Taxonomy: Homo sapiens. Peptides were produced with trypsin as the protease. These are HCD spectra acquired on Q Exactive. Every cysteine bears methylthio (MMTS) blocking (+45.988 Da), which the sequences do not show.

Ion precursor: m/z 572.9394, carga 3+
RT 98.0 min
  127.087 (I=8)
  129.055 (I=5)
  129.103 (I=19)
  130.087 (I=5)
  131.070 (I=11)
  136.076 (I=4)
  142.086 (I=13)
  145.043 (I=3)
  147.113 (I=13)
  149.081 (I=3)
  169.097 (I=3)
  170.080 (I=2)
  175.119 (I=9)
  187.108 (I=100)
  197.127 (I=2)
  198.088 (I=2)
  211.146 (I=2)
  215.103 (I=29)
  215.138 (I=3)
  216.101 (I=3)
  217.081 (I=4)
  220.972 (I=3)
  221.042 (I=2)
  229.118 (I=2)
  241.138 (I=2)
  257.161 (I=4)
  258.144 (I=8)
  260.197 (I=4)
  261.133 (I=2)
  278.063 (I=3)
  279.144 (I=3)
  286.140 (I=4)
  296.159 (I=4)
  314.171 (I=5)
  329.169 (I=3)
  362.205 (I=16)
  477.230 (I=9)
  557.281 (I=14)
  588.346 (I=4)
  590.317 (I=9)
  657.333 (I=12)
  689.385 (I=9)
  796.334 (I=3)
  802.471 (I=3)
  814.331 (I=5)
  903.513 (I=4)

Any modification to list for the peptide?
Modifications to report: none.

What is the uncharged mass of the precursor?
The value is 1715.796 Da, the product of (m/z − 1.00728) and 3.

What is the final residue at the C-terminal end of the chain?
Lysine, symbol K.

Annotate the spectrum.
a_2: 187.108
b_2: 215.103
y_1-18: 129.103
y_3: 362.205
y_1: 147.113
y_4: 477.230
y_5: 590.317
y_6: 689.385
a_3: 258.144
y_1-17: 130.087
b_3: 286.140
y_8: 903.513
y_2-18: 257.161
y_7: 802.471
int(ACG): 278.063
int(TL): 215.138
int(LD): 229.118
int(TL-18): 197.127
int(AC): 221.042

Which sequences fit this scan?
DVACGANHTLVLDSQK (confident, 99%)

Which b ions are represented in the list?
b2 and b3.